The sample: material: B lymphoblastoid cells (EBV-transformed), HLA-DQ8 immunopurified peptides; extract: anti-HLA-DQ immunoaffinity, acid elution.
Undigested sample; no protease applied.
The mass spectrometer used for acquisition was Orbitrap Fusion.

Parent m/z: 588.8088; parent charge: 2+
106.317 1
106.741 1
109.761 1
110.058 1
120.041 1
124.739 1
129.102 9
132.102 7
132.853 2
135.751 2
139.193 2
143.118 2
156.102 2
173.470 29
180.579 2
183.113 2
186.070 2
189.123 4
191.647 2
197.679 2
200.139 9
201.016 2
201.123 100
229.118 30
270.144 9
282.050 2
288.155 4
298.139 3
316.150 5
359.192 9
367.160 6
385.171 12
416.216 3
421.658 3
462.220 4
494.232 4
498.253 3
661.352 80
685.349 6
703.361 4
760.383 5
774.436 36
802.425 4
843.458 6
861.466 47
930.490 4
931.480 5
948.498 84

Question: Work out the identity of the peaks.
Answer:
y1+	132.102
y2+	189.123
internal AK	200.139
a2+	201.123
b2+	229.118
a3+	288.155
b3-H2O+	298.139
b3+	316.150
internal SSLA	359.192
b4-H2O+	385.171
internal AKSE	416.216
y5+	462.220
b5-H2O+	498.253
y7+	661.352
y8+	774.436
b8+	802.425
y9-H2O+	843.458
y9+	861.466
y10-H2O+	930.490
b9+	931.480
y10+	948.498

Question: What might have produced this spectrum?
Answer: DLSSLAKSEGGL
Estimated confidence: 99%